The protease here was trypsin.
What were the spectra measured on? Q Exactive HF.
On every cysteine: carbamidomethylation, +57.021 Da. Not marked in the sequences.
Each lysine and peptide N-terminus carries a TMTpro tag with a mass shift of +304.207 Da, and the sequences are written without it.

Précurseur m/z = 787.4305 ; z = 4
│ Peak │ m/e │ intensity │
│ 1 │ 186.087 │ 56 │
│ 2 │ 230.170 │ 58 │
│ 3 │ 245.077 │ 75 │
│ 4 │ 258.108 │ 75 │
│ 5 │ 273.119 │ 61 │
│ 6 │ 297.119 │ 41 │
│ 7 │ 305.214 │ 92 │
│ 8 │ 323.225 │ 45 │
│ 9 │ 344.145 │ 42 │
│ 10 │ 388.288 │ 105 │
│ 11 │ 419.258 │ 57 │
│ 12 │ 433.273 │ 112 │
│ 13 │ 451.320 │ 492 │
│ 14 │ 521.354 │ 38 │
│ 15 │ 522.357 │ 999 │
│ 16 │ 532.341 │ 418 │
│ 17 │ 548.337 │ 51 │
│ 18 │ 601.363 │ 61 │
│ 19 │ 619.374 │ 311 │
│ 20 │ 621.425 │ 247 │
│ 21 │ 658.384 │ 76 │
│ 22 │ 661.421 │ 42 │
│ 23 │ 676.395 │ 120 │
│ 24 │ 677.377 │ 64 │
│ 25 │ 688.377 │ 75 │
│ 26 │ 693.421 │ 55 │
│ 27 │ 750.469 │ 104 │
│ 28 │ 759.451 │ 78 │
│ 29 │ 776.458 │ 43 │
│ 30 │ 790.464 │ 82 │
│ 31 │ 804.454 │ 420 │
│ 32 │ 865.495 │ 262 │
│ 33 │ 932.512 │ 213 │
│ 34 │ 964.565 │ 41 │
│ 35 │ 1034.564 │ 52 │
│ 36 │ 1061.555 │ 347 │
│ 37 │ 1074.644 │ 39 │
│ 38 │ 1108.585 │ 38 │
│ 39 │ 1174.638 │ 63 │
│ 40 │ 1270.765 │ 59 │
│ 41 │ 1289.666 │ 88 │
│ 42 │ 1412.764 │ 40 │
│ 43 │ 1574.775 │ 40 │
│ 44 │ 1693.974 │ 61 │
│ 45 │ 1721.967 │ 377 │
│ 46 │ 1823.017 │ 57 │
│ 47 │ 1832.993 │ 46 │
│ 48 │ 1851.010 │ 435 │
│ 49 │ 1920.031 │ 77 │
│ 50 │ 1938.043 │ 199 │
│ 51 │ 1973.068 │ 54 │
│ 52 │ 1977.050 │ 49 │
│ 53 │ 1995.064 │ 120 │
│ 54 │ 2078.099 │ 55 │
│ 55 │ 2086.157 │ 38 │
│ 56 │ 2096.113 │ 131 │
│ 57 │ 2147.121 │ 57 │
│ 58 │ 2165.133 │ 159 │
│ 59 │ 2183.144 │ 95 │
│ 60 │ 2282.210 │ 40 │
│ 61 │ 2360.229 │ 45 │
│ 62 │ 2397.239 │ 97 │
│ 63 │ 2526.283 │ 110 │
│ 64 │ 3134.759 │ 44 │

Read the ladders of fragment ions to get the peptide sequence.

For precursor m/z 787.4305 and charge 4+: neutral mass 3145.693 Da.

Reading from the C-terminal end, the y series starts at water plus a proton (19.018):
y1 451.320: +432.302 = K(+304.21)
y2 522.357: +71.037 = A
y3 621.425: +99.068 = V
y4 750.469: +129.044 = E
y5 865.495: +115.026 = D
y6 964.565: +99.070 = V
y ion 1973.068: +1008.503 = an unresolved gap
y ion 2086.157: +113.089 = L/I
From the final y ion to the whole peptide (MH+): 1060.54 = an unresolved gap

Series: b; read from: N-terminus; start: a proton (1.007):
b ion 433.273: +432.266 = possibly Q, or A + G, after taking off the terminal +304.21
b ion 532.341: +99.068 = V
b ion 619.374: +87.033 = S
b ion 676.395: +57.021 = G
b ion 804.454: +128.059 = Q
b ion 932.512: +128.058 = Q
b ion 1061.555: +129.043 = E
b ion 1174.638: +113.083 = L/I
b ion 1289.666: +115.028 = D
b ion 1721.967: +432.301 = K(+304.21)
b ion 1851.010: +129.043 = E
b ion 1938.043: +87.033 = S
b ion 1995.064: +57.021 = G
b ion 2096.113: +101.049 = T
b ion 2183.144: +87.031 = S
b ion 2282.210: +99.066 = V
b ion 2397.239: +115.029 = D
b ion 2526.283: +129.044 = E
From the last b ion to the whole peptide (MH+ - H2O): 602.41 = an unresolved gap

Together the steps give {432.266}VSGQQELDKESGTSVDEVAK, with each open stretch written as its mass. Any L could be I.

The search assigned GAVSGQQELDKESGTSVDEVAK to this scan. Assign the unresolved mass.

432.266 = (+304.21)-GA (calculated 432.266)
Its calculated mass is 3145.692 Da, and the precursor gives 3145.693.

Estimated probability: 0.99
Matched peaks: 451.320 y(1), 522.357 y(2), 621.425 y(3), 750.469 y(4), 865.495 y(5), 964.565 y(6), 1973.068 y(13), 2086.157 y(14), 433.273 b(2), 532.341 b(3), 619.374 b(4), 676.395 b(5), 804.454 b(6), 932.512 b(7), 1061.555 b(8), 1174.638 b(9), 1289.666 b(10), 1721.967 b(11), 1851.010 b(12), 1938.043 b(13), 1995.064 b(14), 2096.113 b(15), 2183.144 b(16), 2282.210 b(17), 2397.239 b(18), 2526.283 b(19), 1034.564 y(7)-NH3, 601.363 b(4)-H2O, 658.384 b(5)-H2O, 1832.993 b(12)-H2O, 1920.031 b(13)-H2O, 1977.050 b(14)-H2O, 2078.099 b(15)-H2O, 2165.133 b(16)-H2O, 776.458 a(6), 1693.974 a(11), 1823.017 a(12), 186.087 int GQ, 245.077 int DE, 258.108 int QE, 273.119 int SGQ, 344.145 int VDE, 548.337 int DK, 661.421 int LDK, 677.377 int DKE, 790.464 int ELDK, 305.214 intact tag